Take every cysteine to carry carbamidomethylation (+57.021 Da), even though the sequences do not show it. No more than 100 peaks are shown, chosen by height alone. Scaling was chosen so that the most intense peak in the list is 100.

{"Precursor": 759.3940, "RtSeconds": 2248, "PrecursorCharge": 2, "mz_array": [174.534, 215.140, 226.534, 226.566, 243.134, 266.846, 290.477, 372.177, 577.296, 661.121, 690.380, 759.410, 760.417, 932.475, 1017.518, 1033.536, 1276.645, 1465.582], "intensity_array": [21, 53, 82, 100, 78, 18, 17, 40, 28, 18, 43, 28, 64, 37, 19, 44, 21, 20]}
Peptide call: IEELTNQLNQTSK
Confidence: firm, 99%
Mods: none; Formula: C63H108N18O25; Monoisotopic mass: 1516.7733 Da; Error: +0.1 ppm; Backbone bonds with an ion: 6 of 12; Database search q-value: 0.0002; Protein: Uncharacterized protein (FOMPIDRAFT_1129114, S8E163); Order not shown by the fragments: I1-E2, N6-Q7, N9-K13
Fragment ions: 243.134 b2, 215.140 a2, 1033.536 y9, 690.380 y6, 372.177 b3, 932.475 y8, 577.296 y5

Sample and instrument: organism=Fomitopsis pinicola. The protease used was trypsin. Measurements were performed with Orbitrap Exploris 480 as the instrument.